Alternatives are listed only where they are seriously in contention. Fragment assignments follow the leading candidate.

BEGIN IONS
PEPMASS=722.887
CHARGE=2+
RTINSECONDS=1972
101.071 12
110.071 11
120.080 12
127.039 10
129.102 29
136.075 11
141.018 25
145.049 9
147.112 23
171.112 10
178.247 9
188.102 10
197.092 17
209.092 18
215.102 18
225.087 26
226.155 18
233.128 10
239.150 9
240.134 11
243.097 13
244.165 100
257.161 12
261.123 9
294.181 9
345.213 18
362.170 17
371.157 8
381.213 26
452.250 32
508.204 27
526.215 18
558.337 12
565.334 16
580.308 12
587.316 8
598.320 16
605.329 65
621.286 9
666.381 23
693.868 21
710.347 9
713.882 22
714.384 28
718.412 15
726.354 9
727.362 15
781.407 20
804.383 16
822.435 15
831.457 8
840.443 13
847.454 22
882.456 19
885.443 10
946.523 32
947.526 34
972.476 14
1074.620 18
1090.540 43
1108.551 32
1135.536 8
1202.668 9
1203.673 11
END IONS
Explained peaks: 101.071 (imm Q); 129.102 (y1-H2O); 136.075 (imm Y); 147.112 (y1); 215.102 (a2); 225.087 (b2-H2O); 226.155 (y2-H2O); 233.128 (PY-CO internal); 243.097 (b2); 244.165 (y2); 257.161 (QK internal); 261.123 (PY internal); 345.213 (y3); 362.170 (PYT internal); 371.157 (b3); 580.308 (b5-H2O); 587.316 (y5-H2O); 598.320 (b5); 605.329 (y5); 713.882 (prec-H2O(2+)); 714.384 (prec-H2O(2+) M+1); 718.412 (y6); 727.362 (b6); 822.435 (b7-H2O); 840.443 (b7); 847.454 (y7); 946.523 (y8); 947.526 (y8 M+1); 1074.620 (y9); 1202.668 (y10); 1203.673 (y10 M+1)
First choice: (ac)-AEQKVEIPYTPK (prob. 85%)
Mods: acetylation on the N-terminus
Molecular formula: C66H105N15O21
Matched intensity: 55%
Bonds covered: 9 of 11
Observed mass: 1443.759 Da

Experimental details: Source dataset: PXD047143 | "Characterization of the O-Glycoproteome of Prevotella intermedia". organism=Prevotella intermedia ATCC 25611 = DSM 20706. Conditions of this sample: strain: ATCC 25611. Protease for the digest: trypsin. Instrument of acquisition: Orbitrap Fusion Lumos.